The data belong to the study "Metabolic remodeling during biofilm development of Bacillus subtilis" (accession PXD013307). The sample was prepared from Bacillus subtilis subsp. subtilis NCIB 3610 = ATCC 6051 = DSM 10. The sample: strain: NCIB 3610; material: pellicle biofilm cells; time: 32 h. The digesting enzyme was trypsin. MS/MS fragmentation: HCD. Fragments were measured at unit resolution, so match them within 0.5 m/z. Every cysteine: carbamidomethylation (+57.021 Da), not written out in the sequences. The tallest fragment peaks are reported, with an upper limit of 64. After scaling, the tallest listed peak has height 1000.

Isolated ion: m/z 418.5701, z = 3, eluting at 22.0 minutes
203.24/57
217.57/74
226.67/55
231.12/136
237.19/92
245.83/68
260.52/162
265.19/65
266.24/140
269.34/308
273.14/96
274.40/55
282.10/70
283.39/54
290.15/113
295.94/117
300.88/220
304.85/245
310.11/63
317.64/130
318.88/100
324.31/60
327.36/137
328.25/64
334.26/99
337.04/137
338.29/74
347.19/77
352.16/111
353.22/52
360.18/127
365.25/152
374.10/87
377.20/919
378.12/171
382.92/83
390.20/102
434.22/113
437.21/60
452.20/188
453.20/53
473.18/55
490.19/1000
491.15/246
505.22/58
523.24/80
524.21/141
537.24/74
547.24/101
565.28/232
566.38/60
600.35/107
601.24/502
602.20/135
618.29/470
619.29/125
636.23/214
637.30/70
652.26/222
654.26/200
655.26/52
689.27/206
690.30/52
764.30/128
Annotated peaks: 290.15 [y2+]; 377.20 [y3+]; 490.19 [y4+]; 618.29 [y5+]; 689.27 [y6+]; 266.24 [b2+]; 365.25 [b3+]; 452.20 [b4+]; 226.67 [b4++]; 565.28 [b5+]; 283.39 [b5++]; 636.23 [b6+]; 764.30 [b7+]; 382.92 [b7++]; 473.18 [y4-NH3+]; 347.19 [b3-H2O+]; 434.22 [b4-H2O+]; 378.12 [y3+ 13C]; 453.20 [b4+ 13C]; 491.15 [y4+ 13C]; 566.38 [b5+ 13C]; 619.29 [y5+ 13C]; 637.30 [b6+ 13C]; 690.30 [y6+ 13C]
What it could be:
#1 KHVSIAQLSDR (confidence 0.99)
PTMs: none; Mass error: -0.2 ppm; Explained intensity: 51%; Backbone bonds with an ion: 8 of 10; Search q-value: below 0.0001; Source protein: Aspartate aminotransferase (aspB, P53001); Location: 214-224; Taxon: Bacillus subtilis; Measured neutral mass: 1252.688 Da; Order taken from the database: K1-H2, D10-R11